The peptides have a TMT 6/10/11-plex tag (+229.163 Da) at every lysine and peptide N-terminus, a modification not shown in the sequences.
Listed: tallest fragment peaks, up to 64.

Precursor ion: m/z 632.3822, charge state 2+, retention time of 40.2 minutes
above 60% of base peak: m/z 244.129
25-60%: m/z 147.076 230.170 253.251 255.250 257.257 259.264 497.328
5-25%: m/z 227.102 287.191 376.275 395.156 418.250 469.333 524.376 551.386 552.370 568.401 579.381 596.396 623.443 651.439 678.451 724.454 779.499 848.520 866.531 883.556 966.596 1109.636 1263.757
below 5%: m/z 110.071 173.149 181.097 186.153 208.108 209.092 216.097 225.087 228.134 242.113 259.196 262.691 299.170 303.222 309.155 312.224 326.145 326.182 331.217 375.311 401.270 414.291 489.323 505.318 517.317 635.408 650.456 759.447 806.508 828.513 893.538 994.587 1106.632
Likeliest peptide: TSVLEEK, 90%
PTMs: only the fixed ones | Precursor mass error: +0.9 ppm | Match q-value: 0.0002 | Residues the ladder does not order: L4-E5
Fragment matches: whole tag (230.170), a1 (303.222), b1 (331.217), y1 (376.275), b2 (418.250), a3 (489.323), y2 (505.318), b3 (517.317), b5 (759.447), precursor (1263.757)

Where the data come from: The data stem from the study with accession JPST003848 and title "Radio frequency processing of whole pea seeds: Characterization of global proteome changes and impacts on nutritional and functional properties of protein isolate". The analysed material came from Lathyrus oleraceus subsp. oleraceus. Recorded for this sample: material: seed protein isolate. Cleavage enzyme: trypsin. MS used: Q Exactive.